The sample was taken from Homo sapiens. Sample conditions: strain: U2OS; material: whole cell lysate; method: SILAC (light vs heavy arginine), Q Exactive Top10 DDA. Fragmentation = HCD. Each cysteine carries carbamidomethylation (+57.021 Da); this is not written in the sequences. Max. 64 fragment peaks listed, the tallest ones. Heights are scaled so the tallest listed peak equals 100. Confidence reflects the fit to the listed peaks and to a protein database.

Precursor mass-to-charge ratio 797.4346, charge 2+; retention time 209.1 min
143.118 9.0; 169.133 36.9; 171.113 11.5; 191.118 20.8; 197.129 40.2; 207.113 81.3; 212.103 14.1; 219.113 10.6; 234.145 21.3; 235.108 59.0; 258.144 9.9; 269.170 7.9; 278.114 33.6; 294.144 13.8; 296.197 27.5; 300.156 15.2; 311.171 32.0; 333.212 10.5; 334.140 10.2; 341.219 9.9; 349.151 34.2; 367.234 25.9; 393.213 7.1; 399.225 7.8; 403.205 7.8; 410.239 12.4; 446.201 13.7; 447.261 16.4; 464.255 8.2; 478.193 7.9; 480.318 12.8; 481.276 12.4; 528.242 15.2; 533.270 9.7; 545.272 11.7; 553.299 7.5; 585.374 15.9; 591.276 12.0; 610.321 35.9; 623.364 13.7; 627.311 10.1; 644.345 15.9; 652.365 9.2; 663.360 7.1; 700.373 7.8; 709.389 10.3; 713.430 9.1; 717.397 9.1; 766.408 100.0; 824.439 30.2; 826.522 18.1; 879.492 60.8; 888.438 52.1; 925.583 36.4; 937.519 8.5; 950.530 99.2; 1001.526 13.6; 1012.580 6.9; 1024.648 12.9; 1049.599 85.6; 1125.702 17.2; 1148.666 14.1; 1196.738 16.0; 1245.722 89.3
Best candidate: AYNPVVALGVYNVSK
Estimated probability: 99%
Elemental formula: C74H116N18O21
Calculated mass: 1592.8562 Da
Explained intensity: 71%
Backbone bonds with an ion: 12 of 14
Source protein: Dehydrogenase/reductase SDR family member 2, mitochondrial (DHRS2, Q13268)
Location: 175-189
Measured neutral mass: 1592.855 Da
Peak assignments: 234.145 y2, 333.212 y3, 447.261 y4, 610.321 y5, 709.389 y6, 766.408 y7, 879.492 y8, 950.530 y9, 1049.599 y10, 1148.666 y11, 1245.722 y12, 623.364 y12²⁺, 235.108 b2, 349.151 b3, 446.201 b4, 545.272 b5, 644.345 b6, 528.242 b5-NH3, 627.311 b6-NH3, 207.113 a2, 143.118 int VA-CO, 169.133 int PV-CO, 171.113 int VA, 197.129 int PV, 212.103 int NP, 278.114 int YN, 296.197 int PVV, 311.171 int NPV, 341.219 int VALG, 367.234 int PVVA, 410.239 int NPVV, 480.318 int PVVAL